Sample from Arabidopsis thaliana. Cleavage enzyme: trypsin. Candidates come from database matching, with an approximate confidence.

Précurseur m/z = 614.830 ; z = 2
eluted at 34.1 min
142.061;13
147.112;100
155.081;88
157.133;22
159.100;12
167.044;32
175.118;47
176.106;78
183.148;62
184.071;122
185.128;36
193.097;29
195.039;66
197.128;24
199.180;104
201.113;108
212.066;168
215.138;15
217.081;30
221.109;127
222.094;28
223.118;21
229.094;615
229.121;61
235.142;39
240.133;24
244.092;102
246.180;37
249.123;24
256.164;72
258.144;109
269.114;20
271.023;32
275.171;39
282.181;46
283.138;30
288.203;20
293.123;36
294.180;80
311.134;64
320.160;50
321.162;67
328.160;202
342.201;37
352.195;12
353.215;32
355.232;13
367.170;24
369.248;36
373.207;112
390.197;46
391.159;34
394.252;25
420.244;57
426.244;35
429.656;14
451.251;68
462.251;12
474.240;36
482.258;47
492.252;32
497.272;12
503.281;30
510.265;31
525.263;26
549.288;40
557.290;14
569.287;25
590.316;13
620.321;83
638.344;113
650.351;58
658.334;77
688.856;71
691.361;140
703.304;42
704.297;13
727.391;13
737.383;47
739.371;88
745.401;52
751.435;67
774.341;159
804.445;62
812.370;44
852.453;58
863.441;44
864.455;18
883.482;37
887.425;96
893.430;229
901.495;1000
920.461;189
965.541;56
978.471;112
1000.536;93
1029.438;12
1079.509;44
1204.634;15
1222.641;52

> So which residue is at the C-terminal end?
K, that is, lysine.

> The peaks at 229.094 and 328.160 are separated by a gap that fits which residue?
Here the gap is 99.066, a match for valine (V) with its residue mass of 99.068.

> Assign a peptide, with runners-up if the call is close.
1. NNVPIAAESSVK (confident, 99%)

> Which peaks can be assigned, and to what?
- 147.112: y1
- 212.066: b2-17
- 229.094: b2
- 246.180: y2
- 256.164: int IAA
- 282.181: int PIA
- 311.134: b3-17
- 328.160: b3
- 353.215: int PIAA
- 420.244: y4
- 451.251: y9^2
- 482.258: int PIAAE
- 549.288: y5
- 569.287: int PIAAES
- 620.321: y6
- 691.361: y7
- 804.445: y8
- 883.482: y9-18
- 901.495: y9
Likely interfering peptide: FTDSSVQSDIK [z=2] - b2 249.123, y4 462.251, y5 590.316, y8 863.441, y9 978.471